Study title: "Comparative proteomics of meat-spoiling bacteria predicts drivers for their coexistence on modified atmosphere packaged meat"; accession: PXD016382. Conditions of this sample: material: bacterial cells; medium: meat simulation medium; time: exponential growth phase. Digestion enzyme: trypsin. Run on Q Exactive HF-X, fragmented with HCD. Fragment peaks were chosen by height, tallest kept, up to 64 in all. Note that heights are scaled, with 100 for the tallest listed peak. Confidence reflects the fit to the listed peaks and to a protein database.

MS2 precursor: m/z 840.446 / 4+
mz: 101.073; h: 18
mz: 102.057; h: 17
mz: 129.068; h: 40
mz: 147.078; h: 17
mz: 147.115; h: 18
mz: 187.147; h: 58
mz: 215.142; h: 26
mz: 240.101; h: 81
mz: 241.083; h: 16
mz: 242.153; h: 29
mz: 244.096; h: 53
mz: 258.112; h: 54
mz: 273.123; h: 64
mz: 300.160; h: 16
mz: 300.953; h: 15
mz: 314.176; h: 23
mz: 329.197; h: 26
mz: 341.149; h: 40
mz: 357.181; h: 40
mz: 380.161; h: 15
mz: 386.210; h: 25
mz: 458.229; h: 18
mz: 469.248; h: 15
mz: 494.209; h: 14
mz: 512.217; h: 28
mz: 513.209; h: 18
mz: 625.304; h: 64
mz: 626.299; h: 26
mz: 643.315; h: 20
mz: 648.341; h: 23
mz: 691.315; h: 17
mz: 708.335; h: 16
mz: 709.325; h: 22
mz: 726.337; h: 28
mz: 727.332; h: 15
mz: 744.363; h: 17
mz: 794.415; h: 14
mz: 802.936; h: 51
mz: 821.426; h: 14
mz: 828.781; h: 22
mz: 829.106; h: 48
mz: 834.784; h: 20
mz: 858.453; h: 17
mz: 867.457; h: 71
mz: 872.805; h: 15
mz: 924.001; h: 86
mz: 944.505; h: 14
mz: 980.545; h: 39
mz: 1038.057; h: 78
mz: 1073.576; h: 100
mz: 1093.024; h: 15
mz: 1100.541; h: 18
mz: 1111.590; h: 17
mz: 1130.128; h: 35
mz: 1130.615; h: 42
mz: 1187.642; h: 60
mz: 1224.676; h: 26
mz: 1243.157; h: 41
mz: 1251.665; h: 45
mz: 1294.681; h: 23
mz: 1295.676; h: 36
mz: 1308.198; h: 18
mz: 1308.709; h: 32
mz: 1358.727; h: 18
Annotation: y1 +K 147.12, y9 1111.59, y10 +I 1224.68, y14++ 802.94, y15++ +E 867.46, y16++ +I 924.00, y17++ +L 980.55, y18++ +D 1038.06, y19++ +A 1073.58, y20++ +L 1130.13, y21++ +D 1187.64, y22++ +Q 1251.67, y22+++ 834.78, y23++ +I 1308.20, y24++ +T 1358.73, b2 +EQ 258.11, b6 643.32, b7 +T 744.36, b10 +IQD 1100.54, y14-NH3++ 794.42, y15-H2O++ 858.45, y22-NH3++ 1243.16, b2-H2O 240.10, b2-NH3 241.08, b3-H2O 341.15, b5-H2O 512.22, b6-H2O 625.30, b7-NH3 727.33, a1 102.06, internal-LT-CO 187.15, internal-LT 215.14, internal-IQ 242.15, internal-QD 244.10, internal-TGN 273.12, internal-DLA 300.16, internal-IQD 357.18, internal-TGNL 386.21, internal-TIQD 458.23, immonium Q 101.07, y23++ isotope 1308.71
Proposed peptide: EQTGNLTIQDLADLIEGSHVIQEQHTEVLK
Confidence: 0.90
PTMs: none | Monoisotopic mass: 3357.7052 Da | Bonds covered: 15 of 29 | Source protein: UDP-N-acetylmuramate--L-alanine ligase (murC, A0A1D2KZZ0) | Neutral mass: 3357.755 Da | Order taken from the database: E1-Q2, T3-L6, G17-V20, Q22-L29